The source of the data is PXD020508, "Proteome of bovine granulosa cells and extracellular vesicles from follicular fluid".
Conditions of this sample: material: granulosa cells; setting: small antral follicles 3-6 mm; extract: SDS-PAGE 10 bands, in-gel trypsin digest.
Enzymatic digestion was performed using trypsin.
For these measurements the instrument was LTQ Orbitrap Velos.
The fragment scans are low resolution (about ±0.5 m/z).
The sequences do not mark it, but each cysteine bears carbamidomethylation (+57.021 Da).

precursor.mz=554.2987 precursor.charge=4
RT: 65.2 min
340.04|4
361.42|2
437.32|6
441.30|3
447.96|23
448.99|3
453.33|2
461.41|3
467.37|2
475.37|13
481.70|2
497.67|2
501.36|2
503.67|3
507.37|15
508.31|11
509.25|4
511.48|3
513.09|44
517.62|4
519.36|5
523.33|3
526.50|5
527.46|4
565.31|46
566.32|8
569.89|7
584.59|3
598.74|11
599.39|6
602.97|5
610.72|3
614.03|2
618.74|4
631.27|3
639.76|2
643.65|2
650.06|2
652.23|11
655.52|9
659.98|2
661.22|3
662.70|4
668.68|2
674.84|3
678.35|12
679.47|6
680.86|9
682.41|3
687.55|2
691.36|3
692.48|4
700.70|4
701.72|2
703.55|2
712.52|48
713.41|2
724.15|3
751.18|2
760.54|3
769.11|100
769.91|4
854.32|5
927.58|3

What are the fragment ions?
- 565.31: y5
- 678.35: y6
- 598.74: b11 2+
- 655.52: b12 2+
- 712.52: b13 2+
- 475.37: b13 3+
- 769.11: b14 2+
- 513.09: b14 3+
- 680.86: b19 3+
- 566.32: y5 iso1
- 679.47: y6 iso1

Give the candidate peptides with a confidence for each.
DLRNPHASSAFLNLIGFVSR - 0.99

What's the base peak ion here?
The signal at m/z 769.11 is annotated b14 2+: the first 14 residues (DLRNPHASSAFLNL), charge 2+.

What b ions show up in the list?
b11, b12, b13, b14 and b19.

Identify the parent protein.
Biliverdin reductase A (BLVRA, A0AAA9T1Q1), residues 50 to 69.